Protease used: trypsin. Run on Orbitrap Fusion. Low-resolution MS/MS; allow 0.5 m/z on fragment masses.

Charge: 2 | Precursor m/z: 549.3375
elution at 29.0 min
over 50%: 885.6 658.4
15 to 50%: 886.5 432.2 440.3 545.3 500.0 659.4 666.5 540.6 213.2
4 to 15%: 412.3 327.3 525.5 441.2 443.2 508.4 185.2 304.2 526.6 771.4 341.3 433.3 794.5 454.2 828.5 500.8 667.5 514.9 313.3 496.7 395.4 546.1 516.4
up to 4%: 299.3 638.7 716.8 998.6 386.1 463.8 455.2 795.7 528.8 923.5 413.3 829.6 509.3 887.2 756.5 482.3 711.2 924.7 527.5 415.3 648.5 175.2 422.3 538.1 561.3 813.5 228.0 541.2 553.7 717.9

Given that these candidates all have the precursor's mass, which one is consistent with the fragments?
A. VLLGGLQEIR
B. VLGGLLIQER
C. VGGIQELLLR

B
Match counts for b and y ions: 11 for A, 19 for B and 9 for C.

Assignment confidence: 99%
Peak identities:
y1+ 175.2
y2+ 304.2
y3+ 432.2
y4+ 545.3
y5+ 658.4
y6+ 771.4
y7+ 828.5
y8+ 885.6
y8++ 443.2
y9+ 998.6
y9++ 500.0
b2+ 213.2
b4+ 327.3
b5+ 440.3
b7+ 666.5
b8+ 794.5
b9+ 923.5
y3-NH3+ 415.3
b5-H2O+ 422.3
b7-H2O+ 648.5
a2+ 185.2
a4+ 299.3
a5+ 412.3
a6+ 525.5
precursor-H2O++ 540.6
y3+ iso1 433.3
b5+ iso1 441.2
y4+ iso1 546.1
y5+ iso1 659.4
b7+ iso1 667.5
y7+ iso1 829.6
y8+ iso1 886.5